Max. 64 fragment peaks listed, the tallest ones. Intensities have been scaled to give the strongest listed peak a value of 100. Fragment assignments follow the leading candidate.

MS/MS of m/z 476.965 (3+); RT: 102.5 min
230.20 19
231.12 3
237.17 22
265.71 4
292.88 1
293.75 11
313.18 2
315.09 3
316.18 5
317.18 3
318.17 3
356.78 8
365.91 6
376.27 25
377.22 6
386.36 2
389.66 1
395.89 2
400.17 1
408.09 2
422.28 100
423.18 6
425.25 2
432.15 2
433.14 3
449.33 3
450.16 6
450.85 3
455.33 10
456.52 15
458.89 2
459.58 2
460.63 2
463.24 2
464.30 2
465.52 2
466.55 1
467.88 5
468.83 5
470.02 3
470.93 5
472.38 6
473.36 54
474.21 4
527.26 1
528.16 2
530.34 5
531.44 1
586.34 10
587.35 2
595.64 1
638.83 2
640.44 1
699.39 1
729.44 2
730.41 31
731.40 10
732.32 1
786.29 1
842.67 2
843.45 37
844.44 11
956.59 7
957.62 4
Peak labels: 376.27 [y1], 473.36 [y2], 530.34 [y3], 265.71 [y3 2+], 316.18 [y4 2+], 843.45 [y6], 422.28 [y6 2+], 586.34 [b3], 293.75 [b3 2+], 237.17 [y2 2+ or b2 2+], 455.33 [y2-H2O or b2-H2O], 377.22 [y1 M+1], 474.21 [y2 M+1], 531.44 [y3 M+1], 587.35 [b3 M+1], 844.44 [y6 M+1]
Best candidate: [TMT6plex]-ENLVLTGPK[TMT6plex]
Certainty: moderate
Runners-up: [TMT6plex]-AVDSQILPK[TMT6plex] (very weak)

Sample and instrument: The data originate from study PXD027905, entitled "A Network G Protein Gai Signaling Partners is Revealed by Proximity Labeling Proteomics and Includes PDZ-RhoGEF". Organism(s): Homo sapiens. The digesting enzyme was trypsin. Peptides were fragmented with CID and the spectra were recorded on Orbitrap Fusion. Low-resolution MS/MS; allow 0.5 m/z on fragment masses.